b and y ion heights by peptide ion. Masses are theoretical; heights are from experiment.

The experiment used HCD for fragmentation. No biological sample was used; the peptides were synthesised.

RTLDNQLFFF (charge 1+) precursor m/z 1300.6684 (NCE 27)
486.267 : 9999 [b4]
600.310 : 401 [b5]
841.453 : 471 [b7]
988.521 : 669 [b8]
1135.589 : 1950 [b9]

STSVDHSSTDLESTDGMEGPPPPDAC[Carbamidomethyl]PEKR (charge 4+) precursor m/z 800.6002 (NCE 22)
175.119 : 312 [y1]
189.087 : 299 [b2]
303.214 : 180 [y2]
380.692 : 254 [y6(2+)]
421.877 : 587 [y11(3+)]
509.210 : 414 [b10(2+)]
527.578 : 325 [y14(3+)]
535.258 : 711 [y9(2+)]
565.752 : 424 [b11(2+)]
583.785 : 1190 [y10(2+)]
618.610 : 408 [y17(3+)]
630.273 : 1794 [b12(2+)]
632.311 : 9267 [y11(2+)]
647.621 : 542 [y18(3+)]
660.822 : 9999 [y12(2+)]
673.789 : 602 [b13(2+)]
714.305 : 285 [b7]
724.313 : 267 [b14(2+)]
725.343 : 6503 [y13(2+)]
728.330 : 381 [y20(3+)]
760.377 : 179 [y6]
781.826 : 1633 [b15(2+)]
790.863 : 2311 [y14(2+)]
810.337 : 2541 [b16(2+)]
819.374 : 5248 [y15(2+)]
875.857 : 949 [b17(2+)]
876.888 : 2834 [y16(2+)]
927.411 : 1018 [y17(2+)]
940.379 : 1907 [b18(2+)]
942.404 : 410 [y26(3+)]
968.889 : 1377 [b19(2+)]
970.927 : 1712 [y18(2+)]
972.457 : 481 [y8]
975.427 : 311 [y27(3+)]
1004.438 : 392 [y28(3+)]
1017.412 : 980 [b10]
1017.416 : 980 [b20(2+)]
1035.449 : 588 [y19(2+)]
1091.991 : 721 [y20(2+)]
1130.496 : 936 [b11]
1166.562 : 241 [y10]
1259.539 : 1359 [b12]
1346.571 : 365 [b13]
1619.667 : 199 [b16]

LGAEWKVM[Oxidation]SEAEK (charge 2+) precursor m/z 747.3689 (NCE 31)
147.113 : 8349 [y1]
171.113 : 6083 [b2]
242.150 : 7187 [b3]
276.155 : 4375 [y2]
347.193 : 7226 [y3]
371.193 : 6840 [b4]
469.237 : 2076 [y8(2+)]
476.235 : 1172 [y4]
557.272 : 6064 [b5]
562.276 : 4763 [y9(2+)]
563.267 : 4148 [y5]
574.276 : 1429 [b10(2+)]
626.798 : 2685 [y10(2+)]
662.316 : 5688 [y11(2+)]
685.367 : 1629 [b6]
690.827 : 8012 [y12(2+)]
710.303 : 5786 [y6]
784.435 : 4523 [b7]
809.371 : 9999 [y7]
937.466 : 9403 [y8]
1123.545 : 9540 [y9]
1147.545 : 1030 [b10]
1218.582 : 1374 [b11]
1252.588 : 1406 [y10]
1347.625 : 2469 [b12]

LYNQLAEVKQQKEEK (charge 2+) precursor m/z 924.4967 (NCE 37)
147.113 : 1940 [y1]
276.155 : 3537 [y2]
277.155 : 7973 [b2]
391.198 : 2125 [b3]
405.198 : 3425 [y3]
519.256 : 5634 [b4]
533.293 : 3977 [y4]
661.352 : 3176 [y5]
789.410 : 2986 [y6]
917.505 : 7001 [y7]
1016.573 : 5141 [y8]
1145.616 : 5634 [y9]
1216.653 : 9999 [y10]
1329.737 : 3056 [y11]
1571.839 : 1994 [y13]

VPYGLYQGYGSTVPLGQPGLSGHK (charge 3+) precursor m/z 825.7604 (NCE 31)
147.113 : 375 [y1]
197.128 : 365 [b2]
284.172 : 374 [y2]
341.193 : 419 [y3]
348.195 : 656 [y7(2+)]
360.192 : 258 [b3]
417.213 : 231 [b4]
428.225 : 857 [y4]
497.277 : 250 [y10(2+)]
530.297 : 721 [b5]
545.804 : 3532 [y11(2+)]
595.338 : 226 [y12(2+)]
598.331 : 416 [y6]
693.361 : 834 [b6]
695.383 : 8236 [y7]
821.419 : 1299 [b7]
823.442 : 423 [y8]
878.441 : 2452 [b8]
880.464 : 4152 [y9]
993.548 : 1188 [y10]
1041.504 : 1127 [b9]
1090.600 : 9999 [y11]
1098.526 : 1330 [b10]
1189.669 : 214 [y12]
1286.605 : 533 [b12]
1385.674 : 369 [b13]

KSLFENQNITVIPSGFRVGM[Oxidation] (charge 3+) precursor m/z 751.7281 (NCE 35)
166.053 : 1694 [y1]
216.134 : 181 [b2]
223.075 : 262 [y2]
329.218 : 354 [b3]
424.219 : 219 [b7(2+)]
433.713 : 3872 [y8(2+)]
476.287 : 567 [b4]
481.241 : 1033 [b8(2+)]
490.255 : 344 [y9(2+)]
537.783 : 502 [b9(2+)]
588.306 : 1499 [b10(2+)]
605.329 : 617 [b5]
682.334 : 1115 [y6]
719.372 : 627 [b6]
769.366 : 1510 [y7]
847.431 : 739 [b7]
866.419 : 9999 [y8]
961.474 : 1959 [b8]
979.503 : 874 [y9]
1074.558 : 462 [b9]
1078.571 : 256 [y10]
1175.605 : 435 [b10]
1274.674 : 748 [b11]
1387.758 : 309 [b12]

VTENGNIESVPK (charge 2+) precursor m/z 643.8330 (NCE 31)
147.113 : 1415 [y1]
201.123 : 3735 [b2]
244.166 : 9999 [y2]
330.166 : 352 [b3]
343.234 : 760 [y3]
430.266 : 1617 [y4]
444.209 : 352 [b4]
479.254 : 235 [y9(2+)]
501.230 : 241 [b5]
543.775 : 156 [y10(2+)]
559.309 : 2274 [y5]
594.299 : 640 [y11(2+)]
615.273 : 391 [b6]
672.393 : 1056 [y6]
728.357 : 393 [b7]
786.436 : 738 [y7]
843.457 : 2458 [y8]
957.500 : 3654 [y9]
1086.543 : 3108 [y10]
1187.590 : 1034 [y11]

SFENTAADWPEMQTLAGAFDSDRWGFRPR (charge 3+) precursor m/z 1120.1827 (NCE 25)
175.119 : 108 [y1]
235.108 : 125 [b2]
487.775 : 266 [y7(2+)]
579.241 : 80 [b5]
588.805 : 266 [y9(2+)]
836.342 : 177 [b8]
926.466 : 122 [y16(2+)]
974.543 : 123 [y7]
1056.016 : 96 [y18(2+)]
1120.537 : 9999 [y19(2+)]
1169.063 : 692 [y20(2+)]
1262.103 : 778 [y21(2+)]
1319.616 : 295 [y22(2+)]
1355.135 : 267 [y23(2+)]
1390.654 : 106 [y24(2+)]
1498.199 : 221 [y26(2+)]